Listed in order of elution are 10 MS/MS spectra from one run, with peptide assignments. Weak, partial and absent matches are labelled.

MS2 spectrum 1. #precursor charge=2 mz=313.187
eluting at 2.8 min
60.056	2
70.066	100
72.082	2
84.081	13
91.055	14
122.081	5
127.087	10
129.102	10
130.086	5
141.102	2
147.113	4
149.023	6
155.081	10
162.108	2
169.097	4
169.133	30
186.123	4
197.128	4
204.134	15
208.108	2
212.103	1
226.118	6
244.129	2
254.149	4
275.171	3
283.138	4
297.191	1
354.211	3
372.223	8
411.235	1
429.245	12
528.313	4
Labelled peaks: y1 +K (147.113); y2 +G (204.134); y3 +A (275.171); y4 +P (372.223); y5 +G (429.245); y6 +V (528.313); b2 +PV (197.128); b3 +G (254.149); y1-H2O (129.102); y1-NH3 (130.086); y2-H2O (186.123); y4-H2O (354.211); a2 (169.133); internal-GP-CO (127.087); internal-PA-CO (141.102); internal-GP (155.081); internal-PA (169.097); internal-GPA (226.118); internal-GPAG (283.138); imm. P (70.066); imm. V (72.082); imm. K-NH3 (84.081)
Possible peptides:
  PVGPAGK (confident, 99%)
Explained intensity: 87%

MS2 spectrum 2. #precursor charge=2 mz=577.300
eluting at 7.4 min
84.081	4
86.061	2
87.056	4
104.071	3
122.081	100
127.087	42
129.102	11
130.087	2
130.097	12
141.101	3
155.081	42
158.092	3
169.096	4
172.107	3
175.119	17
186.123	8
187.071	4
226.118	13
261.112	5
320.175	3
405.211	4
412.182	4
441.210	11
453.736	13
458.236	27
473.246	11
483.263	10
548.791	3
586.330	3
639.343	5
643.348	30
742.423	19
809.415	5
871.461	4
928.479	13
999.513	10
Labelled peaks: y1 +R (175.119); y4 +PGE (458.236); y5 +K (586.330); y6 +G (643.348); y7 +V (742.423); y8 +E (871.461); y9 +G (928.479); y10 +A (999.513); y11++ +P (548.791); b2 +GP (155.081); b3 +A (226.118); b5 +GE (412.182); y1-NH3 (158.092); y4-NH3 (441.210); a2 (127.087); internal-PA-CO (141.101); internal-PA (169.096); internal-GK (186.123); internal-GE (187.071); imm. K-NH3 (84.081)
Possible peptides:
  GPAGEVGKPGER (confident, 99%)
Explained intensity: 58%

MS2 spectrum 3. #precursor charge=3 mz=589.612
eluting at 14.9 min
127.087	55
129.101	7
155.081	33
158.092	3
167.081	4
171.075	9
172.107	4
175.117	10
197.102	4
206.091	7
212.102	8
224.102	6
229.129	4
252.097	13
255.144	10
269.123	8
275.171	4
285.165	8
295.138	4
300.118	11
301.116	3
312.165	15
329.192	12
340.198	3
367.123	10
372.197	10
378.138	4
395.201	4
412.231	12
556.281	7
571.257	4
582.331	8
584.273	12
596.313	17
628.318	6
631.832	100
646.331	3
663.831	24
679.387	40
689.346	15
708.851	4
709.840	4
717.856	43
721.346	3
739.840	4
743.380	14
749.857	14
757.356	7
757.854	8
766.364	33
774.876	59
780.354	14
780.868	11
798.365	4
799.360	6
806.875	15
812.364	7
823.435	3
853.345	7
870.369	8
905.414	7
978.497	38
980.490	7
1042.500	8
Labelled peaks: y1 +R (175.117); y3 +GP (329.192); y6 +GLM[Oxidation] (646.331); y7 +P (743.380); y7++ (372.197); y10 +P[Oxidation]GE (1042.500); y12++ +GR (628.318); y13++ +A (663.831); y14++ +D (721.346); y15++ +G (749.857); y16++ +N (806.875); b2 +GP (155.081); b3 +N (269.123); y1-NH3 (158.092); y2-NH3 (255.144); y3-NH3 (312.165); y4-CH4SO (412.231); y6-CH4SO (582.331); y7-CH4SO (679.387); y7-CH4SO++ (340.198); y10-CH4SO (978.497); y12-CH4SO++ (596.313); y13-CH4SO++ (631.832); y14-CH4SO++ (689.346); y15-CH4SO++ (717.856); y16-CH4SO++ (774.876); y16-NH3++ (798.365); b3-NH3 (252.097); a2 (127.087); internal-AGR (285.165); internal-P[Oxidation]GE (300.118); internal-GDAG (301.116)
Possible peptides:
  GPNGDAGRP[Oxidation]GEPGLM[Oxidation]GPR (tentative, 45%)
  GPNGDAGRP[Oxidation]GEP[Oxidation]GLMGPR (doubtful, 30%)
Positional isomers that this scan does not fully resolve.

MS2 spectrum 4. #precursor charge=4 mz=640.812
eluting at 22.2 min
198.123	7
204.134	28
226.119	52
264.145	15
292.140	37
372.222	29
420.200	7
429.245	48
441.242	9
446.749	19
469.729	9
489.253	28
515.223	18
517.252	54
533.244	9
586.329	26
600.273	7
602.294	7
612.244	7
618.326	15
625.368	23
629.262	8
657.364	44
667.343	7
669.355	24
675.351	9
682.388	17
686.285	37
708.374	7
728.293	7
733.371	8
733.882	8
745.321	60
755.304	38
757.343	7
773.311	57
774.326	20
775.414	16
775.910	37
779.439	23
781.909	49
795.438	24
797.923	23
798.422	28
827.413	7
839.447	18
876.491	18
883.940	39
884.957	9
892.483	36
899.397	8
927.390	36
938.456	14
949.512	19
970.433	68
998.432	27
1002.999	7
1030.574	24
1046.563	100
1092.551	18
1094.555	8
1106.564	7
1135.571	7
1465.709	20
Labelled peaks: y2 +GK (204.134); y4 +PA (372.222); y5 +G (429.245); y7 +PV (625.368); y8 +G (682.388); y9 +P[Oxidation] (795.438); y10 +P (892.483); y10++ (446.749); y11 +G (949.512); y12 +P (1046.563); y15++ +PGH (669.355); y17++ +GA (733.371); y17+++ (489.253); y18++ +P (781.909); b5 (515.223); b6 +N (629.262); b7 +G (686.285); b8 +S (773.311); b10 +PG (927.390); b11 +A (998.432); b6-NH3 (612.244); b8-H2O (755.304); a8 (745.321); a10 (899.397); a11 (970.433); internal-PGA (226.119); internal-PGH (292.140); internal-PGAPGH (517.252)
Possible peptides:
  GDRGENGSPGAPGAPGHPGPP[Oxidation]GPVGPAGK (leaning, 65%)
  GDRGENGSPGAPGAPGHPGP[Oxidation]PGPVGPAGK (doubtful, 5%)
Positional isomers that this scan does not fully resolve.

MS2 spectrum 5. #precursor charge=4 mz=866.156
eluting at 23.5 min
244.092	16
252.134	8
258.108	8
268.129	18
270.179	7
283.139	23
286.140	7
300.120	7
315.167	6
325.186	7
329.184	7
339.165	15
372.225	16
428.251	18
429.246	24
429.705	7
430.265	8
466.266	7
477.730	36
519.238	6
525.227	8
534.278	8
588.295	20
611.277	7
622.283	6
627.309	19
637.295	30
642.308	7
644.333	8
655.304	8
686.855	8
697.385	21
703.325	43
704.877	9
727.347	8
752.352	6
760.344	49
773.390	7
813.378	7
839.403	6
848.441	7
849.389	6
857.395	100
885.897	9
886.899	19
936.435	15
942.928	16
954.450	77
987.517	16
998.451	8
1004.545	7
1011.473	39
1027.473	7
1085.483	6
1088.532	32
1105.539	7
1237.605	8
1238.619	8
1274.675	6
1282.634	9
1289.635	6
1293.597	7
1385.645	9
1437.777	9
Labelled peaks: y5 (519.238); y7 +PS (703.325); y8 +G (760.344); y9 +P (857.395); y10 +P (954.450); y10++ (477.730); y11 +G (1011.473); y14++ +GP[Oxidation]Q (655.304); b3 +GLV (270.179); y3-H2O (315.167); y10-H2O (936.435); internal-GPP (252.134); internal-P[Oxidation]GS (258.108); internal-P[Oxidation]GP (268.129); internal-QGP (283.139); internal-VGE (286.140); internal-GEP[Oxidation] (300.120); internal-P[Oxidation]GPA (339.165); internal-PGPSGE (525.227)
Possible peptides:
  GLVGEP[Oxidation]GPAGSKGESGNKGEP[Oxidation]GSAGP[Oxidation]QGPPGPSGEEGK (doubtful, 25%)
  GLVGEP[Oxidation]GP[Oxidation]AGSKGESGNKGEP[Oxidation]GSAGPQGPPGPSGEEGK (doubtful, 10%)
Positional isomers that this scan does not fully resolve.

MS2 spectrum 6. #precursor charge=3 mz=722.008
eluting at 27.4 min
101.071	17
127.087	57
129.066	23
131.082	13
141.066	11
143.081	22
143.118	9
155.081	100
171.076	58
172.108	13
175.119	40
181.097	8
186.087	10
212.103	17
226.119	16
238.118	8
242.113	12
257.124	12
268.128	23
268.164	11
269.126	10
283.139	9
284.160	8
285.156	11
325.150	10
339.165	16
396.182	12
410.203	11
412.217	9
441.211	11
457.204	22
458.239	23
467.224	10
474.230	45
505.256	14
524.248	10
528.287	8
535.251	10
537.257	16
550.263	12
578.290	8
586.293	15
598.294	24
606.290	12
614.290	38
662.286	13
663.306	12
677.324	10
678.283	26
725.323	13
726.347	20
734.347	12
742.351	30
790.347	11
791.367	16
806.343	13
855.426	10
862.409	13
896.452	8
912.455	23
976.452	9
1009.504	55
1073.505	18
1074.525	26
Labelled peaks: y1 +R (175.119); y3++ +GE (181.097); y4 +P[Oxidation] (474.230); y6 +GM[Oxidation] (678.283); y7 +Q (806.343); y9 +GL (976.452); y10 +P (1073.505); y10++ (537.257); b2 +GA (129.066); b4 +AG (257.124); b6 +PP[Oxidation] (467.224); b7 +G (524.248); b9 +PP[Oxidation] (734.347); b10 +G (791.367); b11 +A (862.409); y4-NH3 (457.204); y6-CH4SO (614.290); y7-CH4SO (742.351); y9-CH4SO (912.455); y10-CH4SO (1009.504); y10-CH4SO++ (505.256); a2 (101.071); a3 (172.108); internal-AGP (226.119); internal-P[Oxidation]GA (242.113); internal-GPP[Oxidation] (268.128); internal-PGL (268.164); internal-GPP[Oxidation]G (325.150); internal-AGPP[Oxidation] (339.165); internal-PP[Oxidation]GAA (410.203); internal-PP[Oxidation]GPP[Oxidation]G (535.251)
Possible peptides:
  GAAGPP[Oxidation]GPP[Oxidation]GAAGTPGLQGM[Oxidation]P[Oxidation]GER (tentative, 55%)

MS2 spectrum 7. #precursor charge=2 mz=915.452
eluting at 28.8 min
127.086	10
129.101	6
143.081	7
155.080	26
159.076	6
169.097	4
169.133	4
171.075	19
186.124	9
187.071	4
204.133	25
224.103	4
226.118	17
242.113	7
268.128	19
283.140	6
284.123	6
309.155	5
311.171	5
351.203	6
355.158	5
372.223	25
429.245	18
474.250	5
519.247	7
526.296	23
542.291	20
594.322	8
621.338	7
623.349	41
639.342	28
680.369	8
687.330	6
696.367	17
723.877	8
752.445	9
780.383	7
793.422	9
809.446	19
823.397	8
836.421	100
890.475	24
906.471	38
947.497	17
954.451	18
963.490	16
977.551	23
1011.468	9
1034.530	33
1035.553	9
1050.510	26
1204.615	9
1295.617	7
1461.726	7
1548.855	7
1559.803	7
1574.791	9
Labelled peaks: y2 +GK (204.133); y4 +PA (372.223); y5 +G (429.245); y6 +P[Oxidation] (542.291); y7 +P (639.342); y8 +G (696.367); y9 +P (793.422); y10 +P (890.475); y11 +G (947.497); y11++ (474.250); y12 +S (1034.530); y14 +GI (1204.615); y17 +GP[Oxidation]S (1461.726); y18 +P[Oxidation] (1574.791); y19++ +P (836.421); b2 +TG (159.076); y1-H2O (129.101); y2-H2O (186.124); internal-GP-CO (127.086); internal-P[Oxidation]G-CO (143.081); internal-GP (155.080); internal-PA (169.097); internal-P[Oxidation]G (171.075); internal-SGP-H2O (224.103); internal-GPA (226.118); internal-SGP (242.113); internal-GPP[Oxidation] (268.128); internal-GPAG (283.140); internal-P[Oxidation]GP[Oxidation] (284.123); internal-GPPG (309.155)
Possible peptides:
  TGPP[Oxidation]GP[Oxidation]SGISGPPGPP[Oxidation]GPAGK (doubtful, 25%)
  TGPP[Oxidation]GP[Oxidation]SGISGPP[Oxidation]GPPGPAGK (doubtful, 20%)
  TGPP[Oxidation]GPSGISGP[Oxidation]PGPP[Oxidation]GPAGK (doubtful, 10%)
  TGPP[Oxidation]GPSGISGP[Oxidation]P[Oxidation]GPPGPAGK (doubtful, 5%)
Positional isomers that this scan does not fully resolve.

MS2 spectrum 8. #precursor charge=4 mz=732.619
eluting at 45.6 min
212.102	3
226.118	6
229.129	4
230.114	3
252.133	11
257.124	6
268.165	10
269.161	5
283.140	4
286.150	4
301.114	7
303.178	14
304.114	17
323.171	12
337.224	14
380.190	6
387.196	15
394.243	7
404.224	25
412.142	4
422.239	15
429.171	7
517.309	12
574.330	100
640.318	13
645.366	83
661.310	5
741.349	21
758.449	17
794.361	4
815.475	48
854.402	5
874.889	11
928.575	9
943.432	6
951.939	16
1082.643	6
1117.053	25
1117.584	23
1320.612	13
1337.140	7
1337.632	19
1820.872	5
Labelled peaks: y3 +GAR (303.178); y4 +T (404.224); y5 +I (517.309); y6 +G (574.330); y7 +A (645.366); y8 +I (758.449); y9 +G (815.475); y12 +GPL (1082.643); b4 (301.114); b5 +Q (429.171); b20++ (874.889); b22++ +PG (951.939); y2-NH3 (229.129); y3-NH3 (286.150); y4-NH3 (387.196); b5-NH3 (412.142); b22-NH3++ (943.432); internal-TGA-H2O (212.102); internal-PGA (226.118); internal-TGA (230.114); internal-PGP (252.133); internal-AGQ (257.124); internal-GPL (268.165); internal-QGP (283.140); internal-APGP (323.171); internal-PGPLG (422.239)
Possible peptides:
  GDAGQP[Oxidation]GEKGSPGAQGPP[Oxidation]GAPGPLGIAGITGAR (doubtful, 10%)
  GDAGQP[Oxidation]GEKGSP[Oxidation]GAQGPPGAPGPLGIAGITGAR (doubtful, 10%)
  GDAGQPGEKGSP[Oxidation]GAQGPP[Oxidation]GAPGPLGIAGITGAR (doubtful, 10%)
Positional isomers that this scan does not fully resolve.

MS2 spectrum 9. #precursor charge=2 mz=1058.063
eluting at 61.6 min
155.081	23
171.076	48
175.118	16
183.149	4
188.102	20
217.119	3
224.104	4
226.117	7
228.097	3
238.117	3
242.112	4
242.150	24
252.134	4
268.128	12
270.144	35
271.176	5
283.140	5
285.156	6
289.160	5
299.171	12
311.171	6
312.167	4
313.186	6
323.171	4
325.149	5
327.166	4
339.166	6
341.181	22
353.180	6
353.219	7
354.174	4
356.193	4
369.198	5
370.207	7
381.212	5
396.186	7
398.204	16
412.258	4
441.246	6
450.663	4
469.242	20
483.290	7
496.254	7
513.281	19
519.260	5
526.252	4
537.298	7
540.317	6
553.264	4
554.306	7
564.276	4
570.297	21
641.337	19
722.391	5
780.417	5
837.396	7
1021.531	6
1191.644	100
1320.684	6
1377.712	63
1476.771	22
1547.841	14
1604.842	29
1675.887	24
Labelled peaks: y1 +R (175.118); y5 (513.281); y6 +G (570.297); y7 +A (641.337); y13 (1191.644); y14 +E (1320.684); y15 +G (1377.712); y16 +V (1476.771); y17 +A (1547.841); y18 +G (1604.842); y19 +A (1675.887); b4 (341.181); y5-NH3 (496.254); y6-NH3 (553.264); b4-H2O (323.171); a4 (313.186); internal-GP (155.081); internal-P[Oxidation]G (171.076); internal-AGP (226.117); internal-P[Oxidation]GA (242.112); internal-GIA (242.150); internal-P[Oxidation]GP (268.128); internal-P[Oxidation]GV (270.144); internal-GVAG (285.156); internal-VAGA (299.171); internal-GPP[Oxidation]G (325.149); internal-AGPP[Oxidation] (339.166); internal-P[Oxidation]GPL (381.212); internal-P[Oxidation]GVAG (398.204); internal-P[Oxidation]GVAGA (469.242)
Possible peptides:
  GLP[Oxidation]GVAGAVGEP[Oxidation]GPLGIAGPP[Oxidation]GAR (tentative, 60%)
  GLP[Oxidation]GVAGAVGEPGP[Oxidation]LGIAGPP[Oxidation]GAR (doubtful, 5%)
Positional isomers that this scan does not fully resolve.

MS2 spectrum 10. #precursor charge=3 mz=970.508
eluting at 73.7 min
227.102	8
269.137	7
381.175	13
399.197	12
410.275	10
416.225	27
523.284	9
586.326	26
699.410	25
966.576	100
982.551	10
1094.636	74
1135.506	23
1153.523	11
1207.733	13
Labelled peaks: y4 (416.225); y6 +GL (586.326); y7 +L (699.410); y10 +PGI (966.576); y12 +GA (1094.636); y13 +L (1207.733); b14 (1153.523); y4-NH3 (399.197); b14-H2O (1135.506)
Possible peptides:
  GPSGEAGTAGPP[Oxidation]GTPGPQGLLGAPGILGLPGSR (doubtful, 30%)

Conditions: Species: Homo sapiens. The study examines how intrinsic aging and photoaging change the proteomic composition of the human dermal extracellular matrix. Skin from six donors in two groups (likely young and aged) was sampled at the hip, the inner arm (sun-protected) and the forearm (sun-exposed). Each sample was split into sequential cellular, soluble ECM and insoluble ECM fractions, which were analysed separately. Sample details: material: skin, hip; extract: insoluble ECM fraction (CNBr digest). Protease for the digest: trypsin. Instrument used: LTQ Orbitrap Velos.